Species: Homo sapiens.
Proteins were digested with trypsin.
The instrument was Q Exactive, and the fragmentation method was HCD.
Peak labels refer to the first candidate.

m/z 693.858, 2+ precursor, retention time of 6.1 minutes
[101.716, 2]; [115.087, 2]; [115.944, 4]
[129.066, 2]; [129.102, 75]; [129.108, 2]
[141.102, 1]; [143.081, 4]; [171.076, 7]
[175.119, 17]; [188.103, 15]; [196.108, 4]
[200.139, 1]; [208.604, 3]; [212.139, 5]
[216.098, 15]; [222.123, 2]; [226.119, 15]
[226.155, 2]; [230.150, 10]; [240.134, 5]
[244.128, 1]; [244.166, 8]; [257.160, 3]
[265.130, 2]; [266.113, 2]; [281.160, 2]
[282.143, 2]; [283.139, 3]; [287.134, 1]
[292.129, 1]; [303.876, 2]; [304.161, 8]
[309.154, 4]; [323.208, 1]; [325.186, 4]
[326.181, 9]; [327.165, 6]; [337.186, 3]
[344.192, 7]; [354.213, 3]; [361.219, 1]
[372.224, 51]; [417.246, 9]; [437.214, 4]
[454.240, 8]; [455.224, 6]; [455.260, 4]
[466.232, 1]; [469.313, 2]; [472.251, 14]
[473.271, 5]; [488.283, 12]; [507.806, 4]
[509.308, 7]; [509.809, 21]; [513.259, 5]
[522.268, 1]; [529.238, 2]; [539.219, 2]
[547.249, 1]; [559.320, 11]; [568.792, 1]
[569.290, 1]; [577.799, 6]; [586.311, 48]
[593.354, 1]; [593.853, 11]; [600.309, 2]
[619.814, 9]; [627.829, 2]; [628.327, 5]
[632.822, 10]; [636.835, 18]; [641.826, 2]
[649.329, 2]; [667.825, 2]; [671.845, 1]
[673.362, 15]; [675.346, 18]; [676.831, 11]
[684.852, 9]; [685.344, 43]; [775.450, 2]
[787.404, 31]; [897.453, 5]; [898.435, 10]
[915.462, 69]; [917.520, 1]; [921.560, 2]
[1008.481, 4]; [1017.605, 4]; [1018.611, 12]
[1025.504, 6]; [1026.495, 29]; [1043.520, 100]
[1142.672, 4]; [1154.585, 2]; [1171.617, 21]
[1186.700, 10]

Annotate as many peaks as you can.
175.12: y1+ +R | 304.16: y2+ +E | 417.25: y3+ +L | 488.28: y4+ +A | 559.32: y5+ +A | 673.36: y6+ +N | 337.19: y6++ | 787.40: y7+ +N | 915.46: y8+ +Q | 1043.52: y9+ +Q | 522.27: y9++ | 1171.62: y10+ +K | 586.31: y10++ | 636.84: y11++ +T | 216.10: b2+ +NT | 344.19: b3+ +K | 472.25: b4+ +Q | 600.31: b5+ +Q | 287.13: y2-NH3+ | 897.45: y8-H2O+ | 898.44: y8-NH3+ | 1025.50: y9-H2O+ | 1026.50: y9-NH3+ | 513.26: y9-H2O++ | 1154.59: y10-NH3+ | 577.80: y10-NH3++ | 627.83: y11-H2O++ | 628.33: y11-NH3++ | 326.18: b3-H2O+ | 327.17: b3-NH3+ | 454.24: b4-H2O+ | 455.22: b4-NH3+ | 188.10: a2+ | 684.85: precursor-H2O++ | 685.34: precursor-NH3++ | 115.09: int. AA-CO | 143.08: int. AA | 212.14: int. TK-H2O | 230.15: int. TK | 257.16: int. KQ

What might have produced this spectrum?
NTKQQNNAALER (firm)

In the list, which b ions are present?
b2, b3, b4 and b5.

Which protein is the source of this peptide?
Chloride intracellular channel protein 5 (CLIC5, Q9NZA1), residues 287 to 298.

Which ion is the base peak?
Peak m/z 1043.520 -> y9+: the last 9 residues (QQNNAALER), charge 1+.

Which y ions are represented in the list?
y1, y2, y3, y4, y5, y6, y7, y8, y9, y10 and y11.